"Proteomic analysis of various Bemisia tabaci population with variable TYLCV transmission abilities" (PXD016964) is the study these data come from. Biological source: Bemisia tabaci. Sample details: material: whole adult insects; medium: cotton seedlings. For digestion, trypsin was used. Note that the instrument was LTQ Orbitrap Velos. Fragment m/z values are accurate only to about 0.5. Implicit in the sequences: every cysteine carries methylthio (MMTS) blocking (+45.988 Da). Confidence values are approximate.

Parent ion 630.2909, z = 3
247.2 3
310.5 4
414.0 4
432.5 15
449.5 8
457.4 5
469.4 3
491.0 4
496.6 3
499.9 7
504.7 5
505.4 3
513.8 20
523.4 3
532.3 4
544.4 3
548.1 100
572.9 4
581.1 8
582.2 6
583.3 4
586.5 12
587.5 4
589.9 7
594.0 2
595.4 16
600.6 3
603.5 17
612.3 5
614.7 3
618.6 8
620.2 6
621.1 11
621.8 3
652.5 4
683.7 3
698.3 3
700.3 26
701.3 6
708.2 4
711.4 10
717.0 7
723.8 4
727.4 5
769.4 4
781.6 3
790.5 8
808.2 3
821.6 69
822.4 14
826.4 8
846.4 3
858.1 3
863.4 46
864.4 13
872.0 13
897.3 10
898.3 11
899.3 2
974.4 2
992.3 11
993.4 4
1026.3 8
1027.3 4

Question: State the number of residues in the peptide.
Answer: Peptide length = 15 residues.

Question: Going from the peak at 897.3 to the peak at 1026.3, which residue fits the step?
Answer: The residue matching the gap of 129.0 is glutamate (E), residue mass 129.0.

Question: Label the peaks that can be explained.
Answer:
y5	700.3
y6 +Y	863.4
y6²⁺	432.5
y7 +E	992.3
y8²⁺ +A	532.3
y9²⁺ +D	589.9
b4	469.4
b6 +IE	711.4
b7 +D	826.4
b8 +A	897.3
b9 +E	1026.3
b9²⁺	513.8
b10²⁺ +Y	595.4
b12²⁺ +NE	717.0
b13²⁺ +F	790.5
y6-NH3	846.4
b10-H2O²⁺ or y4	586.5
b14²⁺ or y14-H2O²⁺	872.0
y5+i	701.3
y6+i	864.4
y7+i	993.4
b9+i	1027.3

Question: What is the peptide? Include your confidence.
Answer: KPNEIEDAEYNEFYK (99%)

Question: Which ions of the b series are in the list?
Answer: b4, b6, b7, b8, b9, b10, b12 and b13.